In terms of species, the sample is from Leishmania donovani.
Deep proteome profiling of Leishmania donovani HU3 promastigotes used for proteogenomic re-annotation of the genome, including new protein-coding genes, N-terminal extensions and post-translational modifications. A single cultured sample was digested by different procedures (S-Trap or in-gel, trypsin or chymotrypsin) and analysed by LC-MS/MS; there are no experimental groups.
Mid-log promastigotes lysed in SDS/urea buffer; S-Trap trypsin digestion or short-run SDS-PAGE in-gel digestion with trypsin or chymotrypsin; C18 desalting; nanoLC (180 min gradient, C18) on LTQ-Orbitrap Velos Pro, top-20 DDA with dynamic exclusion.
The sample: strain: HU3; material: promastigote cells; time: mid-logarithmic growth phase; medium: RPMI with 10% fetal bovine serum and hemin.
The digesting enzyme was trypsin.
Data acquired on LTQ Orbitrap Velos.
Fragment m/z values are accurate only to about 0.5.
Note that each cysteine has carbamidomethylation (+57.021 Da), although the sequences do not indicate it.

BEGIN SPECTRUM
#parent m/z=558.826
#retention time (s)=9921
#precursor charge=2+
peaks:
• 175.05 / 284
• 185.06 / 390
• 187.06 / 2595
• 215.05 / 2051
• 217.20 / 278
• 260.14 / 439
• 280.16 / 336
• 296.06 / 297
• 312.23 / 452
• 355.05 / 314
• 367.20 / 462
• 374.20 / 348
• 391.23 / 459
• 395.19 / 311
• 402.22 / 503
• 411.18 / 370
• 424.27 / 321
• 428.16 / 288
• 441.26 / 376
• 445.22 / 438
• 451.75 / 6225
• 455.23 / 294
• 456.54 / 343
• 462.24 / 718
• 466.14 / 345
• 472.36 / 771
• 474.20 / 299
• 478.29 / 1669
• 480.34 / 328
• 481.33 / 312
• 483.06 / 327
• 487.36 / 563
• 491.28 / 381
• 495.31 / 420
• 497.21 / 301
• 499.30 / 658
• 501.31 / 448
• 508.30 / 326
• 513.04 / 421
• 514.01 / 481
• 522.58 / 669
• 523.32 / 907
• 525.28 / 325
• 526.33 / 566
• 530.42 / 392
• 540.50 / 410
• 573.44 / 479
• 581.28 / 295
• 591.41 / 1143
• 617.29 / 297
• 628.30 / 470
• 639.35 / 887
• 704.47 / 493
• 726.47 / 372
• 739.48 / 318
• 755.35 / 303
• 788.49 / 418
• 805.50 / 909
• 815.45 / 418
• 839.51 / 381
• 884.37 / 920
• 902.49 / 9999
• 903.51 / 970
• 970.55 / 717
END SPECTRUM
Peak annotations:
260.14  y2
391.23  y3
478.29  y4
591.41  y5
704.47  y6
805.50  y7
902.49  y8
451.75  y8++
215.05  b2
312.23  b3
526.33  b5
639.35  b6
726.47  b7
970.55  b9
374.20  y3-NH3
573.44  y5-H2O
788.49  y7-NH3
395.19  b4-H2O
508.30  b5-H2O
839.51  b8-H2O
187.06  a2
903.51  y8 M+1
Proposed peptides:
1. DVPTLISMLK | 0.99
Protein's organism: Leishmania donovani; Precursor neutral mass: 1115.637 Da